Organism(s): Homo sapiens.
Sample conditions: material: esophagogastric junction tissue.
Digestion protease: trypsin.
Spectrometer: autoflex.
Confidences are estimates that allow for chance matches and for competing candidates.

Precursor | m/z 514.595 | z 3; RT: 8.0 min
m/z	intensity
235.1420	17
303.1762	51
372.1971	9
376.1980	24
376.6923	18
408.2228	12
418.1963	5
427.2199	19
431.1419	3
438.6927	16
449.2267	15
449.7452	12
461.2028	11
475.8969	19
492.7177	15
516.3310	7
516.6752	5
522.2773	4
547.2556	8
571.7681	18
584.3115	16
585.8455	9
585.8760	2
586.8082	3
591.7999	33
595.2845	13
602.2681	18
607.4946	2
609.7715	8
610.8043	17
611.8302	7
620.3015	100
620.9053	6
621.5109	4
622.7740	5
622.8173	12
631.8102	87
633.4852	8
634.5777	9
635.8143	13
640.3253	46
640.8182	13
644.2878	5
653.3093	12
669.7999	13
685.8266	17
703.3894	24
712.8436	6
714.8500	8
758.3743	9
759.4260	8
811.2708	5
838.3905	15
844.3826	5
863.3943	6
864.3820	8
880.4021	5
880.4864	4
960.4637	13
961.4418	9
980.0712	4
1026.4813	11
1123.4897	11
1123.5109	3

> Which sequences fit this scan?
VYPERPRPEDQR
ID confidence: secure
Other candidates: none close

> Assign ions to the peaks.
235.1420: a2
303.1762: y2
418.1963: y3
427.2199: y10^3+
449.2267: y7^2+
449.7452: b7^2+
591.7999: y9^2+
620.3015: b10^2+
631.8102: y10-NH3^2+
640.3253: y10^2+
644.2878: y5
712.8436: y11-H2O^2+
880.4864: b7-H2O